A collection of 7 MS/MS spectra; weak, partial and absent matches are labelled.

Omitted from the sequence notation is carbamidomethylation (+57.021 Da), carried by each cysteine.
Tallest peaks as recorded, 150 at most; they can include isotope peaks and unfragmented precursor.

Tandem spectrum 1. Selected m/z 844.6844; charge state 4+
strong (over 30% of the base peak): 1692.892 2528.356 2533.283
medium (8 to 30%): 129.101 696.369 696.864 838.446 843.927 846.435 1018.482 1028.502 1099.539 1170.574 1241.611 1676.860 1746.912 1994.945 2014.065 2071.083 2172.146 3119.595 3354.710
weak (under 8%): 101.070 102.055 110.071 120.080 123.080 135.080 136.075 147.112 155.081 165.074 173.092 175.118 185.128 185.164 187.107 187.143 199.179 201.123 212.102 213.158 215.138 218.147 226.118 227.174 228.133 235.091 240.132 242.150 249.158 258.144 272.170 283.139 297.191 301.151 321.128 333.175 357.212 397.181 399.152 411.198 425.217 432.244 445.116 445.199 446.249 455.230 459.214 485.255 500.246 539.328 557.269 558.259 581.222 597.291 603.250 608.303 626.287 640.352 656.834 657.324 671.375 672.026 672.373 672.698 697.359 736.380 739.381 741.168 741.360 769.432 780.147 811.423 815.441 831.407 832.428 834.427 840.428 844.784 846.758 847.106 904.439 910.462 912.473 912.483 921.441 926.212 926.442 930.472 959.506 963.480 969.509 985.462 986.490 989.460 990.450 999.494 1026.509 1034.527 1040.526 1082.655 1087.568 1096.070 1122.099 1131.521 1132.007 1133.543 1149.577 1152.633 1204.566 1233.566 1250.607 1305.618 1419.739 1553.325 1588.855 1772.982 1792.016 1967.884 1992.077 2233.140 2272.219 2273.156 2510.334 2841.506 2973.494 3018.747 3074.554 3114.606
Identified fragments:
mz,ion
101.070,immonium Q
102.055,immonium E
120.080,immonium F
129.101,y1-H2O
147.112,y1
155.081,b2-H2O
173.092,b2
201.123,y2-NH3
218.147,y2
283.139,b3-H2O
301.151,b3
333.175,y3
432.244,y4
459.214,b5
558.259,b11-H2O^2
672.026,y20^3
739.381,y14^2
838.446,y16^2
840.428,parent-NH3^4
999.494,b21^2
1122.099,y23^2
1133.543,b11
1149.577,y11
1204.566,b12
1250.607,y12
1305.618,b13
1746.912,y17
2014.065,y20
2071.083,y21
2172.146,y22
Top hit: ATQTGDASKCLATGPGIAPTVKTGEEVGFVVDAK - fairly high
Chemical formula: C145H239N39O51S; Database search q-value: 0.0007; Protein: Filamin-B (Flnb, Q80X90); Location: 1608-1641

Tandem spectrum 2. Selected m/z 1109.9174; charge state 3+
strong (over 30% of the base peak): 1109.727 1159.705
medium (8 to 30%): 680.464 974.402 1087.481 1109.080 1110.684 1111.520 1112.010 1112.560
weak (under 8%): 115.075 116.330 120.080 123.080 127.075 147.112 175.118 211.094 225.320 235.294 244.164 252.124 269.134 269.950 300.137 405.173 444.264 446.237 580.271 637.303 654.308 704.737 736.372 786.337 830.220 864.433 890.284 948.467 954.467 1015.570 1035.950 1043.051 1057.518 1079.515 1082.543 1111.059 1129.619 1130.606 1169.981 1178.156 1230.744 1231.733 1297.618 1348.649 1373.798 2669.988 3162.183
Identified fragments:
mz,ion
120.080,immonium F
147.112,y1
405.173,internal-EQF
654.308,internal-PDLAEQ
680.464,y6
974.402,b9
1087.481,b10
1159.705,y11
1230.744,y12
1297.618,b12
Top hit: TEADTEQQALPLPDLAEQFAPPDVAPPLLIK - low

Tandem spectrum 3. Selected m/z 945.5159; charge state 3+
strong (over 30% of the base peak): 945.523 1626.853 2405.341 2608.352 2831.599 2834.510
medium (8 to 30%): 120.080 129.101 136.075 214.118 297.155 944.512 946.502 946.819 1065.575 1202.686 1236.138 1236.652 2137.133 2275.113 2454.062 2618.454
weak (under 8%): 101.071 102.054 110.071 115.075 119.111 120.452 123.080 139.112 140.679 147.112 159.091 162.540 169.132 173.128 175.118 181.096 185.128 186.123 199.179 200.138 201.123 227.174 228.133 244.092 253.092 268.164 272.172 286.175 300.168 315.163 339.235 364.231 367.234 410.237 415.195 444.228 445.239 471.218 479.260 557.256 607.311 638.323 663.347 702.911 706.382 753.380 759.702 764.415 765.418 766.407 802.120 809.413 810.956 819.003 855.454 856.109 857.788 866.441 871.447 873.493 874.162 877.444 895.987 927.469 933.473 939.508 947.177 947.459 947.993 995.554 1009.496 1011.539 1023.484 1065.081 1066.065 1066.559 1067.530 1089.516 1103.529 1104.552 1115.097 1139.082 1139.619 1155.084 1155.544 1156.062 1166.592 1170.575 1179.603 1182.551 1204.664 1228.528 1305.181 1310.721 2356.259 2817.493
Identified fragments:
mz,ion
101.071,immonium Q
110.071,immonium H
120.080,immonium F
136.075,immonium Y
175.118,y1
199.179,a2
227.174,b2
364.231,b3
479.260,b4
607.311,b5
638.323,y5
706.382,b6
764.415,y12^2
939.508,parent-H2O^3
1011.539,y8
1065.081,y18^2
1065.575,y18^2 isotope
1139.619,y9
1204.664,b21-H2O^2
1236.138,y21^2
2356.259,y20
2608.352,y22
2834.510,parent
Top hit: LLHDQVGVIQFGPYKQLFLQTYAR - fairly high
Chemical formula: C134H204N34O34; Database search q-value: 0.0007

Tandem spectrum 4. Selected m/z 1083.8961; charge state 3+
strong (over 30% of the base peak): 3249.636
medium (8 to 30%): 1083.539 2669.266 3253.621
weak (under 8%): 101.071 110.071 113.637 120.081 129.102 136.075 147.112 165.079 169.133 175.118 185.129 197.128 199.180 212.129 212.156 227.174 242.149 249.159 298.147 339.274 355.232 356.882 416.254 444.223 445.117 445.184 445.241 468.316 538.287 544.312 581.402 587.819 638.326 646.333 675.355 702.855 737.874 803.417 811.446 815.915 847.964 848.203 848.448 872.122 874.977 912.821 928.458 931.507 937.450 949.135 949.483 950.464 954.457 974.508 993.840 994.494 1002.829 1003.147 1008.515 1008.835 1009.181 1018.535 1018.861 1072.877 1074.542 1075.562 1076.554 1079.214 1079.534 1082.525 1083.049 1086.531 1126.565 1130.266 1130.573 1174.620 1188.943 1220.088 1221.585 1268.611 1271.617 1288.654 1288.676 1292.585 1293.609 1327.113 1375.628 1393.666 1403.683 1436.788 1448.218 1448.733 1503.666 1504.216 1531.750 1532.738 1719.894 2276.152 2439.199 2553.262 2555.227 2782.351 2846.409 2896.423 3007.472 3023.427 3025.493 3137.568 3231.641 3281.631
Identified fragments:
mz,ion
101.071,immonium Q
120.081,immonium F
136.075,immonium Y
175.118,y1
199.180,a2
227.174,b2
355.232,b3
468.316,b4
538.287,y9^2
544.312,y4
581.402,b5
587.819,y10^2
646.333,internal-PKCFI
675.355,y5
737.874,y13^2
803.417,y6
811.446,b7
815.915,y15^2
931.507,y7
974.508,b8
1018.535,y8
1075.562,y9
1079.534,b19-NH3^2
1174.620,y10
1268.611,y22-H2O^2
1288.676,y11
1448.218,y25^2
1531.750,y14
2276.152,y20
2439.199,y21
2669.266,y23
2782.351,y24
Top hit: IIQLLDDYPKCFIVGADNVGSKQMQQIR - fairly high
Chemical formula: C143H233N39O43S2; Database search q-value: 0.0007

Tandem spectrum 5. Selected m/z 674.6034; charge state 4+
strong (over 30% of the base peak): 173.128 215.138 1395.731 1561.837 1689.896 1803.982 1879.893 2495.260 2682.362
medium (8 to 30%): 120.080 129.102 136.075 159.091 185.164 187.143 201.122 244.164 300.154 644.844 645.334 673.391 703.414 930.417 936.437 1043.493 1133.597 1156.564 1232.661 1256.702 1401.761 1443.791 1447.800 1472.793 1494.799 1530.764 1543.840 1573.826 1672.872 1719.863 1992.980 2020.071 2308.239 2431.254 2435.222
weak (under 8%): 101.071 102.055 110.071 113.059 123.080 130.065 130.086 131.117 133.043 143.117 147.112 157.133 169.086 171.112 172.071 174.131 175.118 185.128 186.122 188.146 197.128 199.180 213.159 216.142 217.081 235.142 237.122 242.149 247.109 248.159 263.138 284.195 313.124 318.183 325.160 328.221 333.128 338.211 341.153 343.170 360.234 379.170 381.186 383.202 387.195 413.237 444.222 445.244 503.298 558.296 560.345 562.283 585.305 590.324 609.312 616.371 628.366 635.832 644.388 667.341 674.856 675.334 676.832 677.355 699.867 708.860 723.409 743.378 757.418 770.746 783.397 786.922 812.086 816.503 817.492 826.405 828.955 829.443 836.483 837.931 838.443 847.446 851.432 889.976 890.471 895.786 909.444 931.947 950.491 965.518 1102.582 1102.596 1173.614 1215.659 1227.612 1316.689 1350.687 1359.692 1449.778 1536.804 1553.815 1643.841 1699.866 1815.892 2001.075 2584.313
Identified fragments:
mz,ion
102.055,immonium E
110.071,immonium H
120.080,immonium F
133.043,immonium C(cam)
136.075,immonium Y
173.128,a2
174.131,a2 isotope
175.118,y1
201.122,b2
284.195,internal-GII
318.183,internal-FGI
360.234,y3
444.222,internal-GIIC
560.345,y5
562.283,b10^2
590.324,b6
703.414,b7
723.409,y6
786.922,y13^2
816.503,b8
851.432,y14-H2O^2
931.947,y15-NH3^2
1102.596,y9
1443.791,y12
1719.863,y14
1815.892,y15-CH4SO
1879.893,y15
1992.980,y16
2495.260,y21
Top hit: SLGKFGIICM[+15.9949]EDLIHEIYTVGKR - fairly high
Chemical formula: C120H195N31O35S2; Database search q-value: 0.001; Protein: Large ribosomal subunit protein uL30 (Rpl7, P14148); Location: 200-222

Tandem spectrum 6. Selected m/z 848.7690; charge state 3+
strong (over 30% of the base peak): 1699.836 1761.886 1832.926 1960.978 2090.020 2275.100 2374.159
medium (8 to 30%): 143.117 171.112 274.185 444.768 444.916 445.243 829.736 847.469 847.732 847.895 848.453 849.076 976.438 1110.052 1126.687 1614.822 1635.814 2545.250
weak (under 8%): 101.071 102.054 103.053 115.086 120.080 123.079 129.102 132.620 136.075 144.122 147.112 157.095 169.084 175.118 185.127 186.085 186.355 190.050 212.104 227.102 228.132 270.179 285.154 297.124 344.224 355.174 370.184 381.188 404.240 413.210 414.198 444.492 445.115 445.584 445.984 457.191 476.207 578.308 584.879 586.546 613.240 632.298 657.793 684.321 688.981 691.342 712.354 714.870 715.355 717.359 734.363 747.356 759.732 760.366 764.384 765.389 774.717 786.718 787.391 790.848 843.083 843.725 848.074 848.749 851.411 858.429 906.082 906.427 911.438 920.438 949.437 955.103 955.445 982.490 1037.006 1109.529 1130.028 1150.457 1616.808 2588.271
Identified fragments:
mz,ion
101.071,immonium Q
102.054,immonium E
120.080,immonium F
129.102,internal-VG-CO
143.117,a2
144.122,a2 isotope
157.095,internal-VG
171.112,b2
175.118,y1
186.085,internal-GQ
228.132,internal-AVG
270.179,b3
274.185,y2
285.154,internal-VGQ
414.198,internal-VGQE
712.354,b7
714.870,y14^2
765.389,b8-H2O
843.083,parent-NH3^3
1037.006,y20-NH3^2
1614.822,y16
1761.886,y17
1832.926,y18
1960.978,y19
2090.020,y20
2275.100,y22
2374.159,y23
Top hit: VAVGQEQAFSVNTRGAGGQGQLDVR - fairly high
Chemical formula: C106H174N36O37; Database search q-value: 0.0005

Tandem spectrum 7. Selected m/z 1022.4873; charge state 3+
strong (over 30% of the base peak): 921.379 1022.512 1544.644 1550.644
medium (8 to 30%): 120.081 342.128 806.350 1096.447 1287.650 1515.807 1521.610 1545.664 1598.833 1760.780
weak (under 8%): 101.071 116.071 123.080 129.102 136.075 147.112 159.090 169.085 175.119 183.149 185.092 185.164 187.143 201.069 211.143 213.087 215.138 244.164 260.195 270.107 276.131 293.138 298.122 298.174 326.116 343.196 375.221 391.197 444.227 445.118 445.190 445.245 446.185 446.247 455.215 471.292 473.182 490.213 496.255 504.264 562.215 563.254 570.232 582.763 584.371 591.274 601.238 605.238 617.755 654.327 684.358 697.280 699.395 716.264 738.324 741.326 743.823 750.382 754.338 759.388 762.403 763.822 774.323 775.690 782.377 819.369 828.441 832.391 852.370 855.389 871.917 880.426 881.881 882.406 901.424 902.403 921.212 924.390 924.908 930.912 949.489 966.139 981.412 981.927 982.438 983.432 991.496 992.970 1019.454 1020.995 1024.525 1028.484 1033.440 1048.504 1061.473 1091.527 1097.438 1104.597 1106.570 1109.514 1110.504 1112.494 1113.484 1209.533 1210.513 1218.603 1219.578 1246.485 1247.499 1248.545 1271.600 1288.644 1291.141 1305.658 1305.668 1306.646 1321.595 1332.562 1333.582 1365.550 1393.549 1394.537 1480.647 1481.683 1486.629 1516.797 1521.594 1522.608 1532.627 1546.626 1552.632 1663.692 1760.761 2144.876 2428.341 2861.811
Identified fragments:
mz,ion
101.071,immonium Q
129.102,y1-H2O
136.075,immonium Y
147.112,y1
187.143,a2
215.138,b2
260.195,y2
298.174,internal-SPL
342.128,internal-PDE
343.196,b3
375.221,y3
391.197,internal-YLN
471.292,b4
473.182,internal-DEID
496.255,b8^2
504.264,y4
584.371,b5
699.395,b6
738.324,y6
828.441,b7
852.370,y7
981.412,y8
991.496,b8
1096.447,y9
1104.597,b9
1110.504,y19-H2O^2
1209.533,y10
1287.650,b11-H2O
1288.644,b11-H2O isotope
1305.668,b11
1515.807,b13
1516.797,b13 isotope
1532.627,y13-H2O
1550.644,y13
1760.780,y15
Top hit: TLQKLDEYLNSPLPDEIDENSM[+15.9949]EDIK - high
Chemical formula: C131H209N31O51S; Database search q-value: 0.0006

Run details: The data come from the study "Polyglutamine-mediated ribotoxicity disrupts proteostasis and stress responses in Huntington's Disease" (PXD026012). Species in the dataset: Homo sapiens and Mus musculus. Protein cleavage by trypsin. Multiply charged fragments may be listed at their singly charged m/z, since the data were charge-deconvoluted.